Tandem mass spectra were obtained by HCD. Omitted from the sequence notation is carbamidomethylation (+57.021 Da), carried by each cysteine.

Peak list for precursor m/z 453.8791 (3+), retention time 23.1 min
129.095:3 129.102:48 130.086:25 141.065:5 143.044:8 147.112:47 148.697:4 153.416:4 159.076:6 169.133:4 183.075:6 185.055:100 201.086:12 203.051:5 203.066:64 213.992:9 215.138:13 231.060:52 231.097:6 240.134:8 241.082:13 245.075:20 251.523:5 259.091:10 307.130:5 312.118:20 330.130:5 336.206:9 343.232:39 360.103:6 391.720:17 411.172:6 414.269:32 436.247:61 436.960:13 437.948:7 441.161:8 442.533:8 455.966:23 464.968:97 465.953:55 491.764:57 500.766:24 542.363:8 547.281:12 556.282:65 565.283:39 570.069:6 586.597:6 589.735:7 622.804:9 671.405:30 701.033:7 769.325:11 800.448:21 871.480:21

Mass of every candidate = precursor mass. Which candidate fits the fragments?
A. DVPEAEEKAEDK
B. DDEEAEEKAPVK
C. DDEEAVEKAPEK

(B)
Matched ions (b and y): 2 for A, 14 for B and 9 for C.

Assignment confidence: 99%
Identified fragments:
y1-H2O	129.102
y1-NH3	130.086
y1	147.112
int(EA-H2O)	183.075
int(EA)	201.086
a2	203.066
b2	231.060
int(EE-CO)	231.097
int(EE-H2O)	241.082
int(DE)	245.075
int(EE)	259.091
int(EEA-H2O)	312.118
int(EEA)	330.130
y6++	336.206
y3	343.232
b3	360.103
y7-H2O++	391.720
y4	414.269
y8++	436.247
y9-H2O++	491.764
y9++	500.766
y5	542.363
y10-H2O++	556.282
y10++	565.283
y11++	622.804
y6	671.405
y7	800.448
y8	871.480